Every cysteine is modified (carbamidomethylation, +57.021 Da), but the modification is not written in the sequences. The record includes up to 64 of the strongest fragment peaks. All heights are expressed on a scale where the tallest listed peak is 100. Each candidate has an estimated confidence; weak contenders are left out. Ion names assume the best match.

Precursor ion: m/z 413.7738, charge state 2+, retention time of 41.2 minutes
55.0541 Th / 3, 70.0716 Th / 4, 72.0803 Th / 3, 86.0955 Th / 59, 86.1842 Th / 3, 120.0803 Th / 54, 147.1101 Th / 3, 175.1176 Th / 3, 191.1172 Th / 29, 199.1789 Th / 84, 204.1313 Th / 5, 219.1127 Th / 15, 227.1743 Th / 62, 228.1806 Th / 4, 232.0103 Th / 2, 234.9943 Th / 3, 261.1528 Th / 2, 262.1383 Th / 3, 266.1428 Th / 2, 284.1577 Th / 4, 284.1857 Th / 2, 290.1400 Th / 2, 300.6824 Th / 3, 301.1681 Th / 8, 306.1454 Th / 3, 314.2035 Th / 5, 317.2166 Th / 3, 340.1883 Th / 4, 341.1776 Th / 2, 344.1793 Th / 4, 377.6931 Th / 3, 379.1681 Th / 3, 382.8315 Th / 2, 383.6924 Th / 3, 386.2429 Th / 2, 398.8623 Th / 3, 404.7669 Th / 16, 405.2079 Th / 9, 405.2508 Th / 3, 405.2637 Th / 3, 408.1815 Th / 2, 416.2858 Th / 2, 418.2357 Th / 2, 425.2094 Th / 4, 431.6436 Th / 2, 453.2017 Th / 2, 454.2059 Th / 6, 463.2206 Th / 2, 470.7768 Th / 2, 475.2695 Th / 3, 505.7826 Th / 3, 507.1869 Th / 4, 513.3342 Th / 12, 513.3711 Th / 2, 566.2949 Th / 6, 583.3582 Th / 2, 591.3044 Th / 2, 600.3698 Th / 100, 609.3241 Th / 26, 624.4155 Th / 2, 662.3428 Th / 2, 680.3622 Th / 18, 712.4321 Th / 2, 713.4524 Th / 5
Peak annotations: 72.0803 V immonium | 86.0955 L/I immonium | 147.1101 y1 | 199.1789 a2 | 204.1313 y2 | 227.1743 b2 | 284.1577 int. SPV | 300.6824 y6 2+ | 314.2035 b3 | 317.2166 y3 | 404.7669 p-H2O 2+ | 405.2637 p-NH3 2+ | 416.2858 y4 | 513.3342 y5 | 600.3698 y6 | 713.4524 y7
Potential peptides:
1. LISPVIGK (99%)
Modified residues: none; Monoisotopic mass: 825.5324 Da; Bonds covered: 7 of 7; Source protein: Thioredoxin O1 (L484_009848, W9R4T1); Protein positions: 84-91; Order not fixed by the main ion series: none

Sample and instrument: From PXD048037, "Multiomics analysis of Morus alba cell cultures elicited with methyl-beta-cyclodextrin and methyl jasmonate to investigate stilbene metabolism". Origin (species): Morus alba. Morus alba cell suspension cultures were elicited with methyl-beta-cyclodextrin plus methyl jasmonate to study stilbene biosynthesis. Elicited and control cultures were sampled over a time course, and label-free proteomics was run at 24, 48 and 72 hours alongside RNA-seq used to reannotate the genome. The sample: material: suspension culture cells; extract: total protein, phenol extraction, tryptic digest. Proteins were proteolysed with trypsin. Data were collected with CID fragmentation on 6550 iFunnel Q-TOF LC/MS.